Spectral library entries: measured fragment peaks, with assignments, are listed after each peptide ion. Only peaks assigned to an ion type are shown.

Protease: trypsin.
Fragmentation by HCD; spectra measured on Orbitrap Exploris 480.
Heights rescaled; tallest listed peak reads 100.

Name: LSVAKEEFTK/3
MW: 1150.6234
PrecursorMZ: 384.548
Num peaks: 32
120.081 19 imm F
129.102 84 y1-H2O
130.086 28 y1-NH3
143.118 12 internal-VA-CO
147.113 45 y1
159.113 100 internal-SV-CO
171.113 4 internal-VA
173.129 25 a2
183.113 73 b2-H2O
187.108 29 internal-SV
200.139 14 internal-AK
201.123 13 b2
230.149 4 y2-H2O
248.160 13 y2
258.146 4 internal-KE
382.695 5 y6-NH3 2+
391.208 14 y6 2+
395.230 11 y3
406.159 4 internal-EEF
426.727 24 y7 2+
476.260 12 y8 2+
506.260 5 y4-H2O
510.770 3 y9-H2O 2+
519.777 20 y9 2+
524.272 10 y4
534.251 3 internal-KEEF
635.304 10 y5-H2O
653.314 33 y5
763.395 4 y6-H2O
781.409 24 y6
834.437 5 y7-H2O
852.446 52 y7
Estimated confidence: very high, 99%

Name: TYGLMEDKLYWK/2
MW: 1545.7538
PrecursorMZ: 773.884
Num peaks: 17
129.102 48 y1-H2O
130.086 25 y1-NH3
136.076 49 imm Y
147.113 48 y1
159.092 20 imm W
237.123 100 a2
265.118 23 b2
322.140 47 b3
333.193 14 y2
496.256 12 y3
737.439 9 y5
852.462 7 y6
981.504 15 y7
982.514 15 y7 13C
1034.482 13 b9-NH3
1112.547 20 y8
1282.652 20 y10
Estimated confidence: very high, 99%

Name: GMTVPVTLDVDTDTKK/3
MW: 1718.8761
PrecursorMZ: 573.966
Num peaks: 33
129.103 35 y1-H2O
130.086 8 y1-NH3
147.113 16 y1
161.075 62 a2
169.134 100 internal-VP-CO
173.129 45 internal-TV-CO
189.070 37 b2
197.128 62 internal-VP
201.124 14 internal-TV
230.151 9 internal-TK
272.106 61 b3-H2O
275.207 8 y2
280.166 12 internal-TVP-H2O
290.117 35 b3
298.176 36 internal-TVP
371.174 19 b4-H2O
376.255 19 y3
491.284 8 y4
526.286 18 internal-PVTLD
568.298 11 y10 2+
592.328 24 y5
617.828 6 y11 2+
657.352 15 y12-H2O 2+
666.358 58 y12 2+
707.356 30 y6
806.424 24 y7
921.453 48 y8
1034.530 30 y9
1117.591 8 y10-H2O
1135.584 90 y10
1234.648 10 y11
1331.704 8 y12
1332.702 9 y12 13C
Estimated confidence: very high, 99%

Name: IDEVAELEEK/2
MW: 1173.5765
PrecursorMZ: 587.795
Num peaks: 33
129.102 54 y1-H2O
130.086 14 y1-NH3
143.118 17 internal-VA-CO
147.113 29 y1
171.113 6 internal-VA
201.088 14 internal-AE
201.123 48 a2
215.139 14 internal-EL-CO
217.081 9 internal-DE-CO
229.118 81 b2
243.135 22 internal-EL
245.077 33 internal-DE
258.145 20 y2-H2O
276.157 24 y2
300.156 11 internal-EVA
314.172 9 internal-AEL
330.168 8 a3
344.145 17 internal-DEV
354.166 9 internal-ELE-H2O
358.161 36 b3
372.178 8 internal-ELE
387.188 22 y3-H2O
400.709 6 y7-NH3 2+
405.198 20 y3
443.215 9 internal-AELE
518.282 38 y4
629.314 8 y5-H2O
647.325 24 y5
657.309 8 b6
718.362 88 y6
817.430 47 y7
946.474 39 y8
1061.500 100 y9
Estimated confidence: very high, 99%